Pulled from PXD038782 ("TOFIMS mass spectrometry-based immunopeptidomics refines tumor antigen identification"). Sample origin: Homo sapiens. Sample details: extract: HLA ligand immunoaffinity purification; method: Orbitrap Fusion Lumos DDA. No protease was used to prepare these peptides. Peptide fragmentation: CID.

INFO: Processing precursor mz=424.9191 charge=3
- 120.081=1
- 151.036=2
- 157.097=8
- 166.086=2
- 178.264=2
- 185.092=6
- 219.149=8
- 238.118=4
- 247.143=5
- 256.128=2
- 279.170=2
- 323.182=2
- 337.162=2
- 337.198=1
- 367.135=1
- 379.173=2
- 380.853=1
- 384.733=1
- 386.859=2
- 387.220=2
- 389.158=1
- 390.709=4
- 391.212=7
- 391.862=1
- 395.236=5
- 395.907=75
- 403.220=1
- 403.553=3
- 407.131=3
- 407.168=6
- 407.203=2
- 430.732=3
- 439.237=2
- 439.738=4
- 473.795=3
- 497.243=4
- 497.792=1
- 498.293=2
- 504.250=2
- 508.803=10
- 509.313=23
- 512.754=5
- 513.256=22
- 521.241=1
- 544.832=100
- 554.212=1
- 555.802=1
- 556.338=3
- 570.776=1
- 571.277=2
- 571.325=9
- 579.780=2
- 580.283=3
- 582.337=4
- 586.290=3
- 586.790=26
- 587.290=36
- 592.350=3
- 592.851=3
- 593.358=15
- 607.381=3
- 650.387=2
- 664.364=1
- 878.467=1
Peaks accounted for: y7^2 (473.795), y8^2 (509.313), y9^2 (544.832), y10^2 (593.358), y10^3 (395.907), b2 (185.092), b3 (256.128), b10^2 (571.325), b3-H2O (238.118), a2 (157.097), Imm-F (120.081)
Assignment: SPAAERIRFIL, probability 0.98
Elemental formula: C58H97N17O15; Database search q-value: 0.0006; Protein match: Electrogenic sodium bicarbonate cotransporter 1 (SLC4A4, Q9Y6R1); Protein positions: 86-96; Neutral mass: 1271.735 Da